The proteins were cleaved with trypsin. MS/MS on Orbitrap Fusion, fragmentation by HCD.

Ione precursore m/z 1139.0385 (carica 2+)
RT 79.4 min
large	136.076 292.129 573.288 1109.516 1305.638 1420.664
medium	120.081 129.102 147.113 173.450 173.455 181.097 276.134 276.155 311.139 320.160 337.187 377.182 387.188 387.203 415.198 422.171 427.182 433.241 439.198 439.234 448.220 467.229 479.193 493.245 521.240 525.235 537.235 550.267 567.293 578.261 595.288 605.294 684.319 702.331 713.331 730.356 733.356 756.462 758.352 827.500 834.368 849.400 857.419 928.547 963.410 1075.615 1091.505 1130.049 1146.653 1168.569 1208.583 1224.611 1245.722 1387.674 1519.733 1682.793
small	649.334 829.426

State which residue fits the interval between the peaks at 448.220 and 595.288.
Subtraction gives 147.068, which matches the residue mass of phenylalanine (F) (147.068).

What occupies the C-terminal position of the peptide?
Lysine, written K.

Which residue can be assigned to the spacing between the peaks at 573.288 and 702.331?
Gap of 129.043 observed, consistent with residue mass 129.043 for glutamate (E).

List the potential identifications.
GVYQFYVDPVPYFEPAEEK [0.99]

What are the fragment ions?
[(1109.516, "y9"), (573.288, "y5"), (1305.638, "y11"), (292.129, "int(YQ)"), (136.076, "imm Y"), (1420.664, "y12"), (439.198, "int(YQF)"), (595.288, "b5"), (578.261, "b5-NH3"), (1519.733, "y13"), (758.352, "b6"), (702.331, "y6"), (849.400, "y7"), (320.160, "b3"), (537.235, "int(PYFE)"), (129.102, "a2"), (857.419, "b7"), (1682.793, "y14"), (448.220, "b4"), (427.182, "int(EPAE)"), (684.319, "y6-H2O"), (147.113, "y1"), (311.139, "int(FY)"), (525.235, "int(FYVD)"), (567.293, "a5"), (730.356, "a6"), (276.134, "int(QF)"), (733.356, "int(PVPYFE)"), (276.155, "y2"), (120.081, "imm F"), (1168.569, "b10"), (387.188, "y3-H2O"), (1208.583, "y10"), (1091.505, "y9-H2O"), (829.426, "a7")]

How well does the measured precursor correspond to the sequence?
Calc. m/z 1139.0412, error -2.3 ppm.

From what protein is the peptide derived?
Periplasmic component of nickel/cobalt ECF transporter, NikK (SMUL_1631, A0AA86AMC1, Sulfurospirillum multivorans), residues 95 to 113.

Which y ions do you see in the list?
y1, y2, y5, y6, y7, y9, y10, y11, y12, y13 and y14.

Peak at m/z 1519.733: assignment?
m/z 1519.733 represents y13, namely the last 13 residues (VDPVPYFEPAEEK), charge 1+.